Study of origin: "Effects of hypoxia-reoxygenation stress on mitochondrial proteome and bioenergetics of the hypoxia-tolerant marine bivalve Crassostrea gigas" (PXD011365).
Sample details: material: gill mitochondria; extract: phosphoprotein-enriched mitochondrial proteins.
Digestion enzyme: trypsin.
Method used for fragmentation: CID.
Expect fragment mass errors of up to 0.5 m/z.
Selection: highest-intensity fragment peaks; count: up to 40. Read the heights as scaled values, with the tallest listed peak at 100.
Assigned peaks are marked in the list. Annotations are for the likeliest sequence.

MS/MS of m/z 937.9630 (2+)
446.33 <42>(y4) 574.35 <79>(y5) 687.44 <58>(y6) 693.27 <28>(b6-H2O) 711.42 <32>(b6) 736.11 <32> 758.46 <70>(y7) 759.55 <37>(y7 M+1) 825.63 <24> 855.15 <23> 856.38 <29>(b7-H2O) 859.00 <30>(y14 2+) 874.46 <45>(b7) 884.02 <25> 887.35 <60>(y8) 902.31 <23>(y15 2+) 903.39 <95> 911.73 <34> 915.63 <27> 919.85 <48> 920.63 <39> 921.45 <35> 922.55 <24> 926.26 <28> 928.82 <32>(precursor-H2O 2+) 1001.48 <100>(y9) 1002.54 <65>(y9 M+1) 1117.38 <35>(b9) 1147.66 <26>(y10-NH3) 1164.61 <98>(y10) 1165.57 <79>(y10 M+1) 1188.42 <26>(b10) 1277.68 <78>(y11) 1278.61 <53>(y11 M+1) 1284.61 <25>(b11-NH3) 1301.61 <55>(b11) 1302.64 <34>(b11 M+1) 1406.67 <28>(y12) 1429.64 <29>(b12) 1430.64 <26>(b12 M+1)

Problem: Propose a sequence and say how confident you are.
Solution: ASYFELYNEAIQDLAK (99%)

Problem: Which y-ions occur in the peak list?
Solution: y4, y5, y6, y7, y8, y9, y10, y11, y12, y14 and y15.